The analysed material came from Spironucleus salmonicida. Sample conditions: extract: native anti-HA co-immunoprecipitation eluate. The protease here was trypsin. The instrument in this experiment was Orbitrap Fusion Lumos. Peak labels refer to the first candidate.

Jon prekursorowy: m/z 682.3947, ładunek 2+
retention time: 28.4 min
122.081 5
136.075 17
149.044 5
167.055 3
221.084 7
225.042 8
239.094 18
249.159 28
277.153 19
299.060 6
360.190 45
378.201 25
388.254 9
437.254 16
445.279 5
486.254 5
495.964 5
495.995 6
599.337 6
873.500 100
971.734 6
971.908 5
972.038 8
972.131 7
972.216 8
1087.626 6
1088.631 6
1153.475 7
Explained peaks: 388.254: y3 | 873.500: y8 | 437.254: y8^2 | 1087.626: y10 | 277.153: b2 | 378.201: b3 | 360.190: b3-H2O | 249.159: a2 | 486.254: int PTSSI | 599.337: int PTSSII | 136.075: imm Y | 1088.631: y10 13C
Suggested sequence: YLTIPTSSIIQK, probability 0.90
Intensity explained: 72%
Cleavages seen: 4 of 11
Source protein: DNA-directed RNA polymerase subunit (SS50377_14760, V6LKV8)
Organism: Spironucleus salmonicida
Observed mass: 1362.775 Da